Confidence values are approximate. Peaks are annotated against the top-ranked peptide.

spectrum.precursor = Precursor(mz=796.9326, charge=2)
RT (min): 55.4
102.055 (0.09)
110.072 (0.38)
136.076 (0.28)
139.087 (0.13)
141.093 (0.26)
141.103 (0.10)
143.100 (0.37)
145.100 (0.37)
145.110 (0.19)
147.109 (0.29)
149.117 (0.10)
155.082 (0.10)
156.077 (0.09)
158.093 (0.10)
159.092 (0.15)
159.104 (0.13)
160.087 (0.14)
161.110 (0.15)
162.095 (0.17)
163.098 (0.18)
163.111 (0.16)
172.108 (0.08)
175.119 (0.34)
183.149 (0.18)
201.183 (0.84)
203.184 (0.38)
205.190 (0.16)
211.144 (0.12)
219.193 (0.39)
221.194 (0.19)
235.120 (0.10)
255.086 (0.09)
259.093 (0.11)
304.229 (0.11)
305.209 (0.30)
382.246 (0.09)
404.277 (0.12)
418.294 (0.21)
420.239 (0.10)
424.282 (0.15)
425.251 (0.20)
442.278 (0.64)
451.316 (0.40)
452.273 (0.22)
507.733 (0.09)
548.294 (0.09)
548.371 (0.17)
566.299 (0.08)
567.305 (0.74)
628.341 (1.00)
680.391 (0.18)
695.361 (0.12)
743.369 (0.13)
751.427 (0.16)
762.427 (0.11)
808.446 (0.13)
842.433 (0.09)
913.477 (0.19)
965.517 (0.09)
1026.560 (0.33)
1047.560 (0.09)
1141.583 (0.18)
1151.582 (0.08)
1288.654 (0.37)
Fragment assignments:
175.119,y1 +R
442.278,y4 +PLG
628.341,y6 +GE
743.369,y7 +D
842.433,y8 +V
913.477,y9 +A
1026.560,y10 +I
1141.583,y11 +D
452.273,b1 +[+304.2054]-F
567.305,b2 +D
680.391,b3 +I
751.427,b4 +A
965.517,b6 +VD
1151.582,b8 +GE
158.093,y1-NH3
425.251,y4-NH3
424.282,a1
102.055,E immonium
Match: [+304.2054]-FDIAVDGEPLGR [very strong, 99%]
Formula: C64[13C]7H113N18[15N]O22
Calculated mass: 1591.8513 Da
Precursor mass error: -0.4 ppm
Explained intensity: 36%
Cleavages seen: 8 of 11
From protein: Peptidyl-prolyl cis-trans isomerase A (PPIA, P62937)
Species: Homo sapiens
Observed mass: 1591.851 Da
Cleavage: one end was not made by the enzyme

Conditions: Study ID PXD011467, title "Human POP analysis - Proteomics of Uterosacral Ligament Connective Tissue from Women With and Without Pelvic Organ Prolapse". Sample species: Homo sapiens. Experimental condition: material: uterosacral ligament connective tissue. The peptides come from proteins digested with trypsin. MS/MS acquired on Q Exactive.